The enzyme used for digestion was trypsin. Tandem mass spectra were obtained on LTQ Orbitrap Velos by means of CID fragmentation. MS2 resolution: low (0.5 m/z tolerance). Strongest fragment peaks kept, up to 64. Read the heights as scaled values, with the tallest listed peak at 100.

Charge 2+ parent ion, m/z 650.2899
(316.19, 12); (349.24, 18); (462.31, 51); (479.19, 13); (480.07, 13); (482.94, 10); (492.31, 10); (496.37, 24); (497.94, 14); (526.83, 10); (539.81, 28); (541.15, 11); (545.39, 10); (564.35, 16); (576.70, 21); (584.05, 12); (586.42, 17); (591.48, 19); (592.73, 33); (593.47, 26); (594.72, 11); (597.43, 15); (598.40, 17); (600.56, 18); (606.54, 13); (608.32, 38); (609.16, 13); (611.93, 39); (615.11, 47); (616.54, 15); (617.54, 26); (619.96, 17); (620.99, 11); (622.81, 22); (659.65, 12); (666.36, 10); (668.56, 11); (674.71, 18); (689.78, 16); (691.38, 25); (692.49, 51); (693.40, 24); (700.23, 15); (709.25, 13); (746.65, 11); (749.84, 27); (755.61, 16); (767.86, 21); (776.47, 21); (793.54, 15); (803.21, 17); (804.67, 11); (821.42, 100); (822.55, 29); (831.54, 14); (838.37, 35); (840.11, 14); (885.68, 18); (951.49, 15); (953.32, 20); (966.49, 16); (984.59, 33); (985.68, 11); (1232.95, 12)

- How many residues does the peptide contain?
  11 residues.

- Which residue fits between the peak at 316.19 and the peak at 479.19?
  Subtraction gives 163.00, which matches the residue mass of tyrosine (Y) (163.06).

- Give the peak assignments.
  y3 +SSR = 349.24 | y4 +L = 462.31 | y5 +E = 591.48 | y6 +T = 692.49 | y7 +E = 821.42 | y8 +Y = 984.59 | y10++ +DE = 615.11 | b3 +ADE = 316.19 | b4 +Y = 479.19 | b5 +E = 608.32 | b7 +TE = 838.37 | b8 +L = 951.49 | y8-H2O = 966.49 | b6-H2O = 691.38 | b5 iso1 = 609.16 | y6 iso1 = 693.40 | y7 iso1 = 822.55 | y8 iso1 = 985.68

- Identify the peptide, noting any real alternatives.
  1. ADEYETELSSR (confidence 0.99)